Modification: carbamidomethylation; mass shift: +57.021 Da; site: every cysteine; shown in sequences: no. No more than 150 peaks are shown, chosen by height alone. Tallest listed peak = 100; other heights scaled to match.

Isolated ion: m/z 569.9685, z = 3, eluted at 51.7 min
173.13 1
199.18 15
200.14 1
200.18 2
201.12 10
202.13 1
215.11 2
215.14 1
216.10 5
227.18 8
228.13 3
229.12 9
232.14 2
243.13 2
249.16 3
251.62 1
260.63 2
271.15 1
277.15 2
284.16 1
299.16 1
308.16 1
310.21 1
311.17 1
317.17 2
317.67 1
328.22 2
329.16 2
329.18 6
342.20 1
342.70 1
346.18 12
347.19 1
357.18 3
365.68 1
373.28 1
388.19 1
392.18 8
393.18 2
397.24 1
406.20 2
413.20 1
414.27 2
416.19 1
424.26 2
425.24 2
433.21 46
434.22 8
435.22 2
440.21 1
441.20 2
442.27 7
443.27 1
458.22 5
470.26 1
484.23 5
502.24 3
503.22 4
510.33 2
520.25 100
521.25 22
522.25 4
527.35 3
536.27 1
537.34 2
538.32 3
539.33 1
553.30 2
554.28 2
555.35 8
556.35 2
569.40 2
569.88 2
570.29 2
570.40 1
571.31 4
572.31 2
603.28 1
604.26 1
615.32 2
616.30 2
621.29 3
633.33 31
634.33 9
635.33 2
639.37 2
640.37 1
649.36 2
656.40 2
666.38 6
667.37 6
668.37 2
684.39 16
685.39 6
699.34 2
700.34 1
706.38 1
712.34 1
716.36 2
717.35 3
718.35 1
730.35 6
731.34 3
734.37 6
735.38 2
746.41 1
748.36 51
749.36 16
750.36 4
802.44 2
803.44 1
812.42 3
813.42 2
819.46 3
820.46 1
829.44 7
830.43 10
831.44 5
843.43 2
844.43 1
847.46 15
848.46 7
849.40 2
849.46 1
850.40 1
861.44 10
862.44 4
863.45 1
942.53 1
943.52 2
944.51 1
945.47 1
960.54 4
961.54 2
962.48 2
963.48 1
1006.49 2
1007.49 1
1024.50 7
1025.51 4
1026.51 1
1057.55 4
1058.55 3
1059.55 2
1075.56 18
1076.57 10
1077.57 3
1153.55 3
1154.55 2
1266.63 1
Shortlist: none found

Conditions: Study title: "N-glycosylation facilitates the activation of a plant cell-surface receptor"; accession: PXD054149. Organism(s): Arabidopsis thaliana. Sample details: material: seedlings, MIK2-HA gel band; genotype: 35S::MIK2-HA overexpression; time: 2 weeks; medium: 1/2 MS plates; extract: anti-HA immunoprecipitation, in-gel trypsin digest. Proteins were cut into peptides with trypsin. Acquisition: HCD on Orbitrap Fusion Lumos.